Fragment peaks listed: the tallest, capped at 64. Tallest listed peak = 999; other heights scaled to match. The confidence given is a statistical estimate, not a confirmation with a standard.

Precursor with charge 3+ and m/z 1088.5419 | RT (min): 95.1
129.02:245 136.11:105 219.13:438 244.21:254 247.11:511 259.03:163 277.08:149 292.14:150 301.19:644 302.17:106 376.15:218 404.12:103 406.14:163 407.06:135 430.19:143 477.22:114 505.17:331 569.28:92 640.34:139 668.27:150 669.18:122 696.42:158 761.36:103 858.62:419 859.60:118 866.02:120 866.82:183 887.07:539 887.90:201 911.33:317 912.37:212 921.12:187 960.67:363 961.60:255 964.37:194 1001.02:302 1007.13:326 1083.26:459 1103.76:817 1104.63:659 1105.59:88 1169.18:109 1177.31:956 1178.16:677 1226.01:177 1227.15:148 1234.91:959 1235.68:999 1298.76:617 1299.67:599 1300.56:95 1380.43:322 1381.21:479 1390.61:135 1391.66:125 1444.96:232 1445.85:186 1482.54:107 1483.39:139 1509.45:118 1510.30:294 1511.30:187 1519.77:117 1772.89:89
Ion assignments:
ion	m/z
y1-18	129.02
Y immonium	136.11
a2	219.13
y2	244.21
b2	247.11
y3	301.19
b3	376.15
y4	430.19
a4	477.22
b4	505.17
b5	668.27
y15^2	858.62
y16^2	887.07
b7	911.33
b7 isotope	912.37
y17^2	960.67
y20^2	1103.76
y21^2	1177.31
y22^2	1234.91
y23^2	1298.76
y24^2	1380.43
y12	1390.61
y12 isotope	1391.66
y25^2	1444.96
b25^2	1482.54
y26^2	1509.45
y13	1519.77
y16	1772.89
Best hit: VFEEYKDFGTQFGPVECLNTRLFLEGPK
P(correct): 0.99
Chemical formula: C151H223N35O44S
Monoisotopic mass: 3262.6009 Da
Precursor error: +0.9 ppm
Explained intensity: 52%
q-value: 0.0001
From protein: Pyruvate carboxylase (pc.L, A0A974D4L2)
Protein positions: 1015-1042
Organism: Xenopus laevis
Measured neutral mass: 3262.604 Da

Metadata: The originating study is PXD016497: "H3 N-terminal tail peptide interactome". The material is from Xenopus laevis. The sample: material: egg extract; extract: biotinylated H3.3 N-terminal tail peptide pull-down, streptavidin beads. Cleaved with trypsin. Data were collected with HCD fragmentation on Orbitrap Fusion. MS2 resolution: low (0.5 m/z tolerance).